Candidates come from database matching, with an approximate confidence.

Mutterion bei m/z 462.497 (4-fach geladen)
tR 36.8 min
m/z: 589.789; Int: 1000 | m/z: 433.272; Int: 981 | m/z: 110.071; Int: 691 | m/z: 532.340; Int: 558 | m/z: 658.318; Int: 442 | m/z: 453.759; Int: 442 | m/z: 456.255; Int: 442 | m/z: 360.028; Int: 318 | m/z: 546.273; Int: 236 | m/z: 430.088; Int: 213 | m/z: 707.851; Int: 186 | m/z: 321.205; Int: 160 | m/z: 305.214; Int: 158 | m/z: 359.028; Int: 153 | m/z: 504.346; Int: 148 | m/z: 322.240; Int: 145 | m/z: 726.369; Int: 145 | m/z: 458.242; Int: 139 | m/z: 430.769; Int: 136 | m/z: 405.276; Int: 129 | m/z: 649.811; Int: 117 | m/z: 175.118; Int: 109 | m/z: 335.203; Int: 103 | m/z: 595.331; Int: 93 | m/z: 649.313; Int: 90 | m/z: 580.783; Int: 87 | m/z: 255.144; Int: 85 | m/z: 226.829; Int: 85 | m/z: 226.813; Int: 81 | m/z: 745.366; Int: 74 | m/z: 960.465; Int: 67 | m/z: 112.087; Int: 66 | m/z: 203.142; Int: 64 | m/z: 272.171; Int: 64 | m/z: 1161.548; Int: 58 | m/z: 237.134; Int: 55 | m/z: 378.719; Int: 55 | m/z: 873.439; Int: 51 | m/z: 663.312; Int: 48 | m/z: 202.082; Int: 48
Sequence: (+304.21)-QVHSNSFMRPSPR
Reliability: 0.99
Competing matches: none
PTMs: a TMTpro tag on the N-terminus | Formula: C73[13C]7H128N24[15N]2O22S | Calculated mass: 1845.9593 Da | Measured neutral mass: 1845.959 Da
Peak annotations: 110.071 (imm H) | 112.087 (imm R-NH3) | 175.118 (y1) | 202.082 (internal SN) | 237.134 (internal VH) | 255.144 (y2-NH3) | 272.171 (y2) | 305.214 (whole tag) | 335.203 (b3++) | 378.719 (b4++) | 405.276 (a1) | 433.272 (b1) | 456.255 (y4) | 458.242 (p-NH3++++) | 504.346 (a2) | 532.340 (b2) | 546.273 (y9++) | 580.783 (y10-H2O++) | 589.789 (y10++) | 595.331 (y5-NH3) | 649.313 (y11-H2O++) | 649.811 (y11-NH3++) | 658.318 (y11++) | 707.851 (y12++) | 726.369 (y6-NH3) | 873.439 (y7-NH3) | 960.465 (y8-NH3) | 1161.548 (y10-NH3)

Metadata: Digest: trypsin. The instrument in this experiment was Orbitrap Fusion Lumos.